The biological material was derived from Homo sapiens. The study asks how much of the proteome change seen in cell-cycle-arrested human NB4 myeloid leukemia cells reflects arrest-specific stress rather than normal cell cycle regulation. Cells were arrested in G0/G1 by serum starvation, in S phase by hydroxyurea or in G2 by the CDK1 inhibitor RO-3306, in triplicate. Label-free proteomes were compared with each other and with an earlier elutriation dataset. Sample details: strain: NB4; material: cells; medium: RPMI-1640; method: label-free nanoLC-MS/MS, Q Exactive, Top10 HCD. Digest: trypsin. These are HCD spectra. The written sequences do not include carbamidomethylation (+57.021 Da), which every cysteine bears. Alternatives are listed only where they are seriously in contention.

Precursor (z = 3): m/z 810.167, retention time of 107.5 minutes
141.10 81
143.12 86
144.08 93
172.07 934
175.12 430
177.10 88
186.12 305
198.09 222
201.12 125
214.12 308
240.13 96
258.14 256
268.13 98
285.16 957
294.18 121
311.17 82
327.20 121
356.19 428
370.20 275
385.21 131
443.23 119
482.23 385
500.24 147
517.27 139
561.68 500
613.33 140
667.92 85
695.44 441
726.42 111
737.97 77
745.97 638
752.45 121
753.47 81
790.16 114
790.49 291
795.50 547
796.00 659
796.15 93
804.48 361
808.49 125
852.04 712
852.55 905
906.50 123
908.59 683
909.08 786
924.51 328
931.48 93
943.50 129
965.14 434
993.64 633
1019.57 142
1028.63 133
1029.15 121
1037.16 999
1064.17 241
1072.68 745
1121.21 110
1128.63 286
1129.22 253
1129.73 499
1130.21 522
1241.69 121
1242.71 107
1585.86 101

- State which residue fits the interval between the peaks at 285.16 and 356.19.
  The gap is 71.03, which matches alanine (A), residue mass 71.04.

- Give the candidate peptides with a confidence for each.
  1) [Carbamyl]-QLASGLLLVTGPLVLNRVPLRR	near certain

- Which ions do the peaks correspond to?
  144.08: a(1) | 172.07: b(1) | 175.12: y(1) | 201.12: int VT | 240.13: int SGL-H2O | 258.14: int SGL | 268.13: b(2)-NH3 | 285.16: b(2) | 327.20: int VLN | 356.19: b(3) | 443.23: b(4) | 482.23: b(5)-H2O | 500.24: b(5) | 613.33: b(6) | 695.44: y(12)++ | 726.42: b(7) | 745.97: y(13)++ | 795.50: y(14)++ | 796.00: y(14)++ 13C | 804.48: precursor-NH3+++ | 852.04: y(15)++ | 852.55: y(15)++ 13C | 908.59: y(16)++ | 965.14: y(17)++ | 993.64: y(18)++ | 1028.63: y(19)-NH3++ | 1037.16: y(19)++ | 1064.17: y(20)-NH3++ | 1072.68: y(20)++ | 1129.22: y(21)++ | 1129.73: y(21)++ 13C

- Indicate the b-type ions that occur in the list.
  b1, b2, b3, b4, b5, b6 and b7.

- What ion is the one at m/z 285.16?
  What appears at m/z 285.16 is b(2), namely the first 2 residues (QL), charge 1+.

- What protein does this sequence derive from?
  Large ribosomal subunit protein eL6 (RPL6, Q02878), residues 167 to 188.